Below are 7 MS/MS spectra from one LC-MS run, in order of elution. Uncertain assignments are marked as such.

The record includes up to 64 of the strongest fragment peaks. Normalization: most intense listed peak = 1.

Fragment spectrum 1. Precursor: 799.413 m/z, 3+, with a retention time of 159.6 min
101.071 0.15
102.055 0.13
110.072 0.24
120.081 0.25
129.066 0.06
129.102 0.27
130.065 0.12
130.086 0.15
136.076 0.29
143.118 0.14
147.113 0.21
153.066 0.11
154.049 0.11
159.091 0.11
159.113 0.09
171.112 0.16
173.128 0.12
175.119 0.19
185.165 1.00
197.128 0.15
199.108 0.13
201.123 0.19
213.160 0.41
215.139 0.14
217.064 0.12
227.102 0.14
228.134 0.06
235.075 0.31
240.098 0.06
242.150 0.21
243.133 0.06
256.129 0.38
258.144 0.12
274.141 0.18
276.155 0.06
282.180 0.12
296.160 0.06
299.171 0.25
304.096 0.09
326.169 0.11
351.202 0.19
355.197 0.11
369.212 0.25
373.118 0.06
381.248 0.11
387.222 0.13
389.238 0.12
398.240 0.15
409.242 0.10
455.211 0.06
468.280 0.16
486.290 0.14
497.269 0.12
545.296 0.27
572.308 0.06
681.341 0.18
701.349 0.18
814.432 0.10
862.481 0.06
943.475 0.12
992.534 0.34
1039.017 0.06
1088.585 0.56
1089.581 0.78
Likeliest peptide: VISSVISVSM[Oxidation]SSNPPTLYELEK 0.90
Backbone bonds with an ion: 9 of 21; Order not shown by the fragments: V1-I2, I6-N13, P15-L17, Y18-E19
Annotated peaks:
m/z 102.055: immonium E
m/z 129.102: y(1)-H2O
m/z 130.086: y(1)-NH3
m/z 136.076: immonium Y
m/z 147.113: y(1)
m/z 171.112: int. PT-CO
m/z 173.128: int. IS-CO
m/z 185.165: a(2)
m/z 197.128: int. TL-H2O
m/z 199.108: int. PT
m/z 201.123: int. IS
m/z 213.160: b(2)
m/z 215.139: int. TL
m/z 217.064: int. SM[Oxidation]-H2O
m/z 235.075: int. SM[Oxidation]
m/z 243.133: int. EL
m/z 256.129: int. SSV-H2O
m/z 258.144: y(2)-H2O
m/z 274.141: int. SSV
m/z 276.155: y(2)
m/z 282.180: b(3)-H2O
m/z 296.160: int. PPT
m/z 369.212: b(4)-H2O
m/z 387.222: b(4)
m/z 389.238: y(3)
m/z 409.242: int. PPTL
m/z 468.280: b(5)-H2O
m/z 486.290: b(5)
m/z 545.296: y(9)²⁺
m/z 572.308: int. PPTLY
m/z 681.341: y(5)
m/z 701.349: int. PPTLYE
m/z 992.534: y(8)
m/z 1089.581: y(9)

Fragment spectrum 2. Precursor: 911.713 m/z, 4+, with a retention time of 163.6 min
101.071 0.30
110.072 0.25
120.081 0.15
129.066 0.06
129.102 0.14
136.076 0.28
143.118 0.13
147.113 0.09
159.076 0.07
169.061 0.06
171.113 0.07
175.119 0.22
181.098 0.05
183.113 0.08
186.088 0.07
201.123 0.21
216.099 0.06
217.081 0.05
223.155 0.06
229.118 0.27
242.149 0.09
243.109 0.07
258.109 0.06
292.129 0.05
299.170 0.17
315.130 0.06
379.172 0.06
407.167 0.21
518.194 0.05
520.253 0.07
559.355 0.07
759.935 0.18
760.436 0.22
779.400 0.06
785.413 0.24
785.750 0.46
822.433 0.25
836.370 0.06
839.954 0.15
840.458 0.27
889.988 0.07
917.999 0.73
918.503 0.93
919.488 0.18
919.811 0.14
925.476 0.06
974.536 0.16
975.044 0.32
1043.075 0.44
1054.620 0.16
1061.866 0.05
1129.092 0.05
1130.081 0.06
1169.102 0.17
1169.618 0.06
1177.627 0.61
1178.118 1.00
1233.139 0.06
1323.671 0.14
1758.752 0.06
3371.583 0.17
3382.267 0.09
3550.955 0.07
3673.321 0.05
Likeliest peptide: LDTGGQEGLQYQPGDHIGVC[Carbamidomethyl]PPNRPGLVEALLSR 0.90
Backbone bonds with an ion: 11 of 33; Order not shown by the fragments: L1-D2, T3-Q12, G14-D15, G18-V19, P21-R24, P25-E29, A30-S33
Annotated peaks:
m/z 101.071: immonium Q
m/z 110.072: immonium H
m/z 136.076: immonium Y
m/z 175.119: y(1)
m/z 201.123: a(2)
m/z 216.099: int. TGG
m/z 229.118: b(2)
m/z 243.109: int. GGQ
m/z 299.170: int. GLQ
m/z 315.130: int. GQE
m/z 407.167: int. PGDH
m/z 520.253: int. PGDHI
m/z 559.355: y(5)
m/z 759.935: y(14)²⁺
m/z 760.436: y(14)²⁺ M+1
m/z 785.413: y(22)³⁺
m/z 785.750: y(22)³⁺ M+1
m/z 839.954: y(15)²⁺
m/z 840.458: y(15)²⁺ M+1
m/z 917.999: y(17)²⁺
m/z 918.503: y(17)²⁺ M+1
m/z 974.536: y(18)²⁺
m/z 975.044: y(18)²⁺ M+1
m/z 1043.075: y(19)²⁺
m/z 1054.620: y(10)
m/z 1129.092: y(21)²⁺
m/z 1169.102: y(22)-NH3²⁺
m/z 1177.627: y(22)²⁺
m/z 1178.118: y(22)²⁺ M+1
m/z 1233.139: y(23)-NH3²⁺

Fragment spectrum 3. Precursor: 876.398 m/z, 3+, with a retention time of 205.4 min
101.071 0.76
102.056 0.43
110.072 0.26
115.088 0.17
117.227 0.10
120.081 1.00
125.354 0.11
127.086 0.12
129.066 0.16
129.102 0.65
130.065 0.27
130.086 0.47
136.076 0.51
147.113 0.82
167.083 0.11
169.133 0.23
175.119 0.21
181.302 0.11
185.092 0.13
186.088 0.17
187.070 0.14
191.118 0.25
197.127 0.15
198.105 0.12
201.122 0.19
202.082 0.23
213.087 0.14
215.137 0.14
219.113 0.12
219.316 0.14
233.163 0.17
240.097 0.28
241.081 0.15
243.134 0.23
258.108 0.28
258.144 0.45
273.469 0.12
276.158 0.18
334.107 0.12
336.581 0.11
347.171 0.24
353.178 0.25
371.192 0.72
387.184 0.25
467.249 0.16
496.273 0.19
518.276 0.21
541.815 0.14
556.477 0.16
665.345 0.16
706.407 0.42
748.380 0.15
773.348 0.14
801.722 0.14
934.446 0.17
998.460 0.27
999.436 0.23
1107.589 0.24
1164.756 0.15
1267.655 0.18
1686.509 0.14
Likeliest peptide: QELIEC[Carbamidomethyl]VANSDEQLGEM[Oxidation]FLEEK 0.90
Backbone bonds with an ion: 8 of 21; Order not shown by the fragments: Q1-E2, I4-C6, V7-L14, G15-M17, L19-E20
Annotated peaks:
m/z 101.071: a(1)
m/z 102.056: immonium E
m/z 120.081: immonium F
m/z 129.102: y(1)-H2O
m/z 130.086: y(1)-NH3
m/z 147.113: y(1)
m/z 186.088: int. AN
m/z 187.070: int. GE
m/z 202.082: int. NS
m/z 215.137: int. EL-CO
m/z 240.097: b(2)-H2O
m/z 241.081: b(2)-NH3
m/z 243.134: int. EL
m/z 258.108: b(2)
m/z 258.144: y(2)-H2O
m/z 276.158: y(2)
m/z 334.107: int. GEM[Oxidation]
m/z 353.178: b(3)-H2O
m/z 371.192: b(3)
m/z 387.184: y(3)-H2O
m/z 467.249: b(4)-NH3
m/z 518.276: y(4)
m/z 665.345: y(5)
m/z 773.348: b(6)
m/z 934.446: y(8)-CH4SO
m/z 998.460: y(8)
m/z 999.436: y(17)-NH3²⁺

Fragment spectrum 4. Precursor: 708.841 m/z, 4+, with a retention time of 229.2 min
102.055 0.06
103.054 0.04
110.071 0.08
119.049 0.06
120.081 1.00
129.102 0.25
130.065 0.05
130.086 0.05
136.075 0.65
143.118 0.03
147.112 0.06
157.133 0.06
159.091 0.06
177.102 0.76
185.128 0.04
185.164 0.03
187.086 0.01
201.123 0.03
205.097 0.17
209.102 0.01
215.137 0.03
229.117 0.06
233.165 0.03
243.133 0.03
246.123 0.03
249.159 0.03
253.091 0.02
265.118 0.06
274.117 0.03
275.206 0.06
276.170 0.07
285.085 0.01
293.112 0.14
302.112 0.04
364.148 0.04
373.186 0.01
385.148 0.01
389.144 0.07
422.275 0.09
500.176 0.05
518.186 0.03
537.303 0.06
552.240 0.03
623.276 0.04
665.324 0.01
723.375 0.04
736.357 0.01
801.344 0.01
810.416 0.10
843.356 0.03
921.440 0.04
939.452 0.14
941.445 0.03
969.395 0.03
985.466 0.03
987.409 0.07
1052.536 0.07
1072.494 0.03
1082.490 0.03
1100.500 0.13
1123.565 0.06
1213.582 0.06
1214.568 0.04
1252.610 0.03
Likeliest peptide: GFLDALDHAGYSGLYEAIESWDFKK 0.90
Backbone bonds with an ion: 11 of 24; Order not shown by the fragments: G1-F2, L3-Y15
Annotated peaks:
m/z 102.055: immonium E
m/z 110.071: immonium H
m/z 120.081: immonium F
m/z 129.102: y(1)-H2O
m/z 130.086: y(1)-NH3
m/z 136.075: immonium Y
m/z 147.112: y(1)
m/z 157.133: int. AL-CO
m/z 159.091: immonium W
m/z 177.102: a(2)
m/z 185.128: int. AL
m/z 187.086: b(2)-H2O
m/z 201.123: int. LD-CO
m/z 205.097: b(2)
m/z 209.102: int. HA
m/z 215.137: int. IE-CO
m/z 229.117: int. LD
m/z 243.133: int. IE
m/z 246.123: int. SW-CO
m/z 253.091: int. DH
m/z 265.118: int. YE-CO
m/z 274.117: int. SW
m/z 275.206: y(2)
m/z 276.170: int. FK
m/z 293.112: int. YE
m/z 302.112: int. WD
m/z 364.148: int. YEA
m/z 389.144: int. SWD
m/z 422.275: y(3)
m/z 518.186: int. ESWD
m/z 537.303: y(4)
m/z 723.375: y(5)
m/z 810.416: y(6)
m/z 921.440: y(7)-H2O
m/z 939.452: y(7)
m/z 1052.536: y(8)
m/z 1123.565: y(9)
m/z 1252.610: y(10)

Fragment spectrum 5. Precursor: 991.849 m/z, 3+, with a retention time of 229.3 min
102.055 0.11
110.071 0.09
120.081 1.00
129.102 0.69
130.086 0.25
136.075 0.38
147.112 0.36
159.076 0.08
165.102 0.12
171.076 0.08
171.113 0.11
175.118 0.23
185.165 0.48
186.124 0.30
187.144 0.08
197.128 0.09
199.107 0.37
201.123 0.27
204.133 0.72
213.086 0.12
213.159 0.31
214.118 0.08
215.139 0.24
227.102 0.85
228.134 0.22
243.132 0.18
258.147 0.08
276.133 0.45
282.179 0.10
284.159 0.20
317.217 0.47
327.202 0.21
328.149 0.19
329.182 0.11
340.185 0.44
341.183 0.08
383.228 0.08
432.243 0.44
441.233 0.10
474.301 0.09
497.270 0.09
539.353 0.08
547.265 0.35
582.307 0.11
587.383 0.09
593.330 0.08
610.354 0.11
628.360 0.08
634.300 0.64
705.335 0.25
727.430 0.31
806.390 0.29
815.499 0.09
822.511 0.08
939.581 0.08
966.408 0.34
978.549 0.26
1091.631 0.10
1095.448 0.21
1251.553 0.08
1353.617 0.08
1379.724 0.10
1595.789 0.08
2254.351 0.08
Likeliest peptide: VLSTLNVLVTPELLETGVEC[Carbamidomethyl]TASN[Deamidated]DLGK 0.99
Backbone bonds with an ion: 15 of 27; Order not shown by the fragments: V1-L2, S3-N6, L8-V9, T10-T16, G17-V18
Annotated peaks:
m/z 102.055: immonium E
m/z 129.102: y(1)-H2O
m/z 130.086: y(1)-NH3
m/z 147.112: y(1)
m/z 159.076: int. TG
m/z 171.113: int. LG
m/z 185.165: a(2)
m/z 186.124: y(2)-H2O
m/z 187.144: int. TL-CO
m/z 197.128: int. TL-H2O
m/z 199.107: int. TP
m/z 201.123: int. LS
m/z 204.133: y(2)
m/z 213.159: b(2)
m/z 214.118: int. NV
m/z 215.139: int. TL
m/z 227.102: int. PE
m/z 228.134: int. LN
m/z 243.132: int. EL
m/z 282.179: b(3)-H2O
m/z 317.217: y(3)
m/z 327.202: int. LNV
m/z 328.149: int. TPE
m/z 329.182: int. TLN
m/z 340.185: int. PEL
m/z 383.228: b(4)-H2O
m/z 432.243: y(4)
m/z 441.233: int. TPEL
m/z 547.265: y(5)
m/z 582.307: int. PELLE
m/z 610.354: b(6)-H2O
m/z 628.360: b(6)
m/z 634.300: y(6)
m/z 705.335: y(7)
m/z 727.430: b(7)
m/z 806.390: y(8)
m/z 822.511: b(8)-H2O
m/z 939.581: b(9)
m/z 966.408: y(9)
m/z 1095.448: y(10)
m/z 1251.553: y(12)
Another precursor seems to contribute: FQLTDC[Carbamidomethyl]QIYEVLSVIR (2+, m/z 992.51): y(1) 175.118, b(2) 276.133, y(4) 474.301, y(5) 587.383, y(7) 815.499, y(11) 1379.724

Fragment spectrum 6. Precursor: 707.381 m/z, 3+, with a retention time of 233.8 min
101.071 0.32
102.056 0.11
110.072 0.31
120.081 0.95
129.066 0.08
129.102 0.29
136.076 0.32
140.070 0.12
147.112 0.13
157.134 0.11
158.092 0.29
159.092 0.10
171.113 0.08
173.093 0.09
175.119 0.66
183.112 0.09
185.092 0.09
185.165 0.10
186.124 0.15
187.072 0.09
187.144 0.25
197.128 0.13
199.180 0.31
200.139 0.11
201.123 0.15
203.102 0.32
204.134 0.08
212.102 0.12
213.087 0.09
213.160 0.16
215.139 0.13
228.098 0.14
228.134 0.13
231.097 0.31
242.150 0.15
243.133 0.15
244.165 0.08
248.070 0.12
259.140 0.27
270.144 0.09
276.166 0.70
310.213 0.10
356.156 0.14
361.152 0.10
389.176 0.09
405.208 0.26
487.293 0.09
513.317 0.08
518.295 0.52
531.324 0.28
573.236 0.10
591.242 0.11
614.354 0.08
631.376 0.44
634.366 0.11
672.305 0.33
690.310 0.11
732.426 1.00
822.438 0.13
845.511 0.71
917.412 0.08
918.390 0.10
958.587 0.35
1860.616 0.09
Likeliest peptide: TESC[Carbamidomethyl]LVSGTQVLLTLLETR 0.99
Backbone bonds with an ion: 11 of 18; Order not shown by the fragments: T1-E2, S3-L5, S7-V11
Annotated peaks:
m/z 101.071: immonium Q
m/z 102.056: immonium E
m/z 158.092: y(1)-NH3
m/z 175.119: y(1)
m/z 185.165: int. LV-CO
m/z 187.144: int. LT-CO
m/z 197.128: int. LT-H2O
m/z 200.139: int. QV-CO
m/z 203.102: a(2)
m/z 213.087: b(2)-H2O
m/z 213.160: int. LV
m/z 215.139: int. LT
m/z 228.134: int. QV
m/z 231.097: b(2)
m/z 243.133: int. LE
m/z 248.070: int. SC[Carbamidomethyl]
m/z 259.140: y(2)-NH3
m/z 276.166: y(2)
m/z 361.152: int. SC[Carbamidomethyl]L
m/z 405.208: y(3)
m/z 518.295: y(4)
m/z 573.236: b(5)-H2O
m/z 591.242: b(5)
m/z 614.354: y(5)-NH3
m/z 631.376: y(5)
m/z 672.305: b(6)-H2O
m/z 690.310: b(6)
m/z 732.426: y(6)
m/z 845.511: y(7)
m/z 917.412: b(9)-H2O
m/z 958.587: y(8)

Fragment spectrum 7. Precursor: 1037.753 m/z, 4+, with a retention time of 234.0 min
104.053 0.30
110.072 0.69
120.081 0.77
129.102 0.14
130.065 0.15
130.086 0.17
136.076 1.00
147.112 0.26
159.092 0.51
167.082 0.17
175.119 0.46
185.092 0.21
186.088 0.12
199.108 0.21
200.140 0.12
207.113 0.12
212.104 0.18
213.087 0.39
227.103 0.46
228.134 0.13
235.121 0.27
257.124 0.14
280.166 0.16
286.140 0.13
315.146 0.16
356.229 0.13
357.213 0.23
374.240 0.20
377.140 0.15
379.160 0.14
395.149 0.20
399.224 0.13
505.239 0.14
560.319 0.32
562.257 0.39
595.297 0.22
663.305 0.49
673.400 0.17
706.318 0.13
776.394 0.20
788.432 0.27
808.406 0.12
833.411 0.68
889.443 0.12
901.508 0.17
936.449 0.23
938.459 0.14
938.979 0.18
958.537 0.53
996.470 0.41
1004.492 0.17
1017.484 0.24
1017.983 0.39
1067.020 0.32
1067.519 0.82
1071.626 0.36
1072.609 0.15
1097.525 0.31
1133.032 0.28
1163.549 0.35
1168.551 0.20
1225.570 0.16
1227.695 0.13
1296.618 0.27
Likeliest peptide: C[Carbamidomethyl]PHPLTFDVN[Deamidated]NPLHLDYVMAAANLFAQTYGLTGSQDR 0.45; else C[Carbamidomethyl]PHPLTFDVNN[Deamidated]PLHLDYVMAAANLFAQTYGLTGSQDR 0.40
These differ only in where the modification sits.
Annotated peaks (first sequence):
m/z 104.053: immonium M
m/z 110.072: immonium H
m/z 120.081: immonium F
m/z 136.076: immonium Y
m/z 175.119: y(1)
m/z 186.088: int. AN
m/z 200.140: int. NL-CO
m/z 212.104: int. NP
m/z 228.134: int. NL
m/z 235.121: int. PH
m/z 257.124: int. AAN
m/z 377.140: b(3)-H2O
m/z 395.149: b(3)
m/z 505.239: y(4)
m/z 562.257: y(5)
m/z 663.305: y(6)
m/z 776.394: y(7)
m/z 833.411: y(8)
m/z 936.449: b(16)²⁺
m/z 996.470: y(9)
m/z 1017.983: b(17)²⁺
m/z 1067.519: b(9)
m/z 1097.525: y(10)
m/z 1133.032: b(19)²⁺
m/z 1168.551: b(20)²⁺
m/z 1225.570: y(11)
m/z 1296.618: y(12)

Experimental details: organism=Homo sapiens. Sample conditions: strain: HUVEC (primary human umbilical vein endothelial cells); material: endothelial cells; treatment: interleukin 1-beta; extract: cytoplasmic fraction; method: Q Exactive, data-dependent acquisition, label-free. Protein cleavage by trypsin. The spectra were recorded with HCD fragmentation.